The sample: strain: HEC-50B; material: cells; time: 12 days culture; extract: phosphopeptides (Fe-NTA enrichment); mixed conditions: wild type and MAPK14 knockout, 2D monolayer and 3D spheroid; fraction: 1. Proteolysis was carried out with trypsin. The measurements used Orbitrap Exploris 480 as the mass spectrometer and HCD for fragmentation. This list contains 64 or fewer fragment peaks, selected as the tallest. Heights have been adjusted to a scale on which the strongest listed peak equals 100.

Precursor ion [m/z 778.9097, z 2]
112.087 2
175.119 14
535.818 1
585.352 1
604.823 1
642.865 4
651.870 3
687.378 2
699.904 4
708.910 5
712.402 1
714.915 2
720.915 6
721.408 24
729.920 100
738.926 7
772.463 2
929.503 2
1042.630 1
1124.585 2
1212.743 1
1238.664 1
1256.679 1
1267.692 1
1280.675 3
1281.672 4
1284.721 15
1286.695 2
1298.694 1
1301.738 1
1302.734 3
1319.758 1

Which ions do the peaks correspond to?
y1+ +R (175.119) | y6+ (687.378) | y8+ +IE (929.503) | b8+ (1267.692) | b4-H3PO4+ (772.463) | b7-H3PO4++ (535.818) | b8-H3PO4++ (585.352) | b9-H3PO4+ (1284.721) | b9-H3PO4++ (642.865) | prec-H3PO4++ (729.920) | imm. R-NH3 (112.087)

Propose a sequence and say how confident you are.
(+304.21)-S(+79.97)RIEQGIVDR
Conf.: 0.99
Not ruled out: n/a

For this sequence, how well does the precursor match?
The expected m/z is 778.9095, making the error +0.3 ppm.

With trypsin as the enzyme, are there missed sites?
Missed cleavages: 1; C-terminal to R2.

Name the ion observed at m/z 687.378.
m/z 687.378 is due to y6+, that is, the last 6 residues (QGIVDR), charge 1+.